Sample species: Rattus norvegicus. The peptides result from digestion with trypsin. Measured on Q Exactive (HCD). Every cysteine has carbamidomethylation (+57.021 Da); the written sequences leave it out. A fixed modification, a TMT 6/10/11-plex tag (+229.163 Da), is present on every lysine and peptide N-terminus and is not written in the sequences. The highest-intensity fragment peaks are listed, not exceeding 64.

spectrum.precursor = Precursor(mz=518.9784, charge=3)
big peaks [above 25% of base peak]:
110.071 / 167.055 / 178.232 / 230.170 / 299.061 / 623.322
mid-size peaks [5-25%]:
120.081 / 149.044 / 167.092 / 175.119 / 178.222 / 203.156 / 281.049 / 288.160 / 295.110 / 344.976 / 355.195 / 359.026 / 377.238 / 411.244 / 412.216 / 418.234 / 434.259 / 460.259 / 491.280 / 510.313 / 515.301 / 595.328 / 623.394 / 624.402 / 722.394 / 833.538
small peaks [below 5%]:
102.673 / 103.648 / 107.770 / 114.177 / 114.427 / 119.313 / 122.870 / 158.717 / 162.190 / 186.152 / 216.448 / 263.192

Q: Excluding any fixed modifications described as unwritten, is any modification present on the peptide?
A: No modification to report.

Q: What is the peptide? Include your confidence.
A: ETYVPIIVVHR
Chance of being right: 99%
Lower-ranked matches: none close

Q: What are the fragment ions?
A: 230.170 (whole tag) | 110.071 (immonium H) | 623.322 (b(3)) | 510.313 (y(4)) | 722.394 (b(4)) | 595.328 (a(3)) | 460.259 (b(2)) | 833.538 (y(7)) | 623.394 (y(5)) | 175.119 (y(1)) | 411.244 (y(3))

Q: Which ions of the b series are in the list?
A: b2, b3 and b4.

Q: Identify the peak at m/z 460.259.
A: For m/z 460.259, the assignment is b(2): the first 2 residues (ET), charge 1+.